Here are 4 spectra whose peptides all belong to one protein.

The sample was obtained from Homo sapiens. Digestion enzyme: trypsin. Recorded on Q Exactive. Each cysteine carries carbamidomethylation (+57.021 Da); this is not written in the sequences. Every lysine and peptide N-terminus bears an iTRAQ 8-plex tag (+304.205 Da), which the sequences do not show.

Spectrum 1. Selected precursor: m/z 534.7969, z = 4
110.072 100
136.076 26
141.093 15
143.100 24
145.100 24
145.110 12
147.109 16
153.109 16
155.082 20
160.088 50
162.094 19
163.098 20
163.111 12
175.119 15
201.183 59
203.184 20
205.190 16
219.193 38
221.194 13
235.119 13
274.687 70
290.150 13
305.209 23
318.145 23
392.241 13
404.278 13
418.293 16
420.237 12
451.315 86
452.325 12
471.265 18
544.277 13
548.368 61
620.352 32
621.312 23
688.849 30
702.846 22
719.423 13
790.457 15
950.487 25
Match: SIDVACHPGYALPK [0.99]
Explained peaks:
mz,ion
110.072,Imm-H
451.315,y1+
274.687,y2++
548.368,y2+
620.352,b3+
136.076,Imm-Y
950.487,b6+
621.312,b9++
318.145,int(PGY)
305.209,intact tag
702.846,b10++
155.082,int(PG)
790.457,b5+
544.277,b7++
235.119,int(HP)
392.241,b1+
719.423,b4+

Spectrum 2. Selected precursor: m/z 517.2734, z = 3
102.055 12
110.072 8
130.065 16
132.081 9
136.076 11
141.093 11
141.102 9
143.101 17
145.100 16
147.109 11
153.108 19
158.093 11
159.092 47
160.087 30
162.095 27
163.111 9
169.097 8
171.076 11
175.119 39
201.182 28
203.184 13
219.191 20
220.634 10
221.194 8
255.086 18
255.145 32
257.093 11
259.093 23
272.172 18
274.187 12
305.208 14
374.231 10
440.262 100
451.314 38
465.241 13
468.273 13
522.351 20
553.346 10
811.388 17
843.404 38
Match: CTSTGWIPAPR [0.99]
Explained peaks:
mz,ion
440.262,y4+
159.092,Imm-W
175.119,y1+
255.145,y2-NH3+
272.172,y2+
811.388,b5+
465.241,b1+
158.093,y1-NH3+
220.634,y4++
553.346,y5+

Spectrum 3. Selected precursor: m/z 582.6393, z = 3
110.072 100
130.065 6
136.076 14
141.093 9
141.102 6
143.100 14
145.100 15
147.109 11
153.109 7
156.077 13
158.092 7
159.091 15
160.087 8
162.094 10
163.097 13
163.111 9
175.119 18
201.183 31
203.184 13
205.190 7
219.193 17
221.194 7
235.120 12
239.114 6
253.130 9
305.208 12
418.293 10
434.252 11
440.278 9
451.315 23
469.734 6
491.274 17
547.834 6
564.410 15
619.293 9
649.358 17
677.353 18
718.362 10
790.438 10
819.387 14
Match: EGWIHTVCINGR [0.99]
Explained peaks:
mz,ion
110.072,Imm-H
677.353,b3+
175.119,y1+
491.274,b2+
649.358,a3+
159.091,Imm-W
305.208,intact tag
434.252,b1+
718.362,y6+
790.438,b4+
619.293,y5+
158.092,y1-NH3+
469.734,y8-H2O++
239.114,int(HT)

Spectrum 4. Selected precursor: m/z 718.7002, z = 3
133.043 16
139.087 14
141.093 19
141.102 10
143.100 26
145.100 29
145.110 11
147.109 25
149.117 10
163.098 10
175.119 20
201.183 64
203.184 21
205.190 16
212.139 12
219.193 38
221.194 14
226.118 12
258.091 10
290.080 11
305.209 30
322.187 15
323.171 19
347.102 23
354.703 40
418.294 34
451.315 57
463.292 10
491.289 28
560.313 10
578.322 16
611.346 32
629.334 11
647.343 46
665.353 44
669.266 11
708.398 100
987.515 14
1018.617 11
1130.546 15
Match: WSSPPQCEGLPCK [0.99]
Explained peaks:
mz,ion
708.398,y3+
451.315,y1+
647.343,b3-H2O+
665.353,b3+
354.703,y3++
611.346,y2+
305.209,intact tag
491.289,b1+
347.102,int(CEG)
323.171,int(PPQ)
578.322,b2+
133.043,Imm-C(cam)
987.515,b6+
226.118,int(PQ)
669.266,int(PPQCEG)
290.080,int(CE)
258.091,int(PC)
560.313,b2-H2O+
463.292,a1+

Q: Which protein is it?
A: Complement factor H (CFH, P08603).

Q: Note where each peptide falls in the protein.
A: CTSTGWIPAPR (309-319), SIDVACHPGYALPK (411-424), EGWIHTVCINGR (785-796), WSSPPQCEGLPCK (920-932).

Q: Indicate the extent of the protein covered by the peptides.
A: 50 out of 1231 residues (4%).